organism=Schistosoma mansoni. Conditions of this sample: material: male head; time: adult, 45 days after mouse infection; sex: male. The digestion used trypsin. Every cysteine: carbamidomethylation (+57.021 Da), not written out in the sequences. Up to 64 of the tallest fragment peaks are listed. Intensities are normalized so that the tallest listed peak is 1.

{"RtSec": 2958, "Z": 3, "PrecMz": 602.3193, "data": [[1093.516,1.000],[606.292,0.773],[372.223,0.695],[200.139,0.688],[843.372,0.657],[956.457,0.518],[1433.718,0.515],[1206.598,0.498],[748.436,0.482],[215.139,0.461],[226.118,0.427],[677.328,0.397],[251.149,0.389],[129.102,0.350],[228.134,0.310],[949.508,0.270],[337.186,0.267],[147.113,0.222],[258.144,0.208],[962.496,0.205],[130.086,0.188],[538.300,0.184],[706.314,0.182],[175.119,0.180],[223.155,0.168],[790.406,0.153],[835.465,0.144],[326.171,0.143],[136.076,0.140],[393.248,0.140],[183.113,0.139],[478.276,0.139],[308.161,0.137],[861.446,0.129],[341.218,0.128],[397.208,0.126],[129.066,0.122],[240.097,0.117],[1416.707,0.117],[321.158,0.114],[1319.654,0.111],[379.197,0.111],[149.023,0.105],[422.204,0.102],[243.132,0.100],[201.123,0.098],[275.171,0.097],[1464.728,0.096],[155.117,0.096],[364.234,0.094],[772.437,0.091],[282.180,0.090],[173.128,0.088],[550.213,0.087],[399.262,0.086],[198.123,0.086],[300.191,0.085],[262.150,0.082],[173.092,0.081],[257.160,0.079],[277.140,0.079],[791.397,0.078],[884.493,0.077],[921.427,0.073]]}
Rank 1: NLLHLHRPSYSDPQK
Confidence in the match: confident
PTMs: none
Explained intensity: 29%
Neutral mass: 1803.936 Da
Stretches of unproven order: N1-L2, L5-R7, P8-D12
Annotated peaks:
y1+ 147.113
y2+ 275.171
y3+ 372.223
y8+ 921.427
y12+ 1464.728
b2+ 228.134
b3+ 341.218
b4+ 478.276
b12+ 1433.718
y1-H2O+ 129.102
y1-NH3+ 130.086
y2-H2O+ 257.160
y2-NH3+ 258.144
b12-NH3+ 1416.707
a2+ 200.139
internal LLH 364.234
internal PSYSD 550.213
Imm-Y 136.076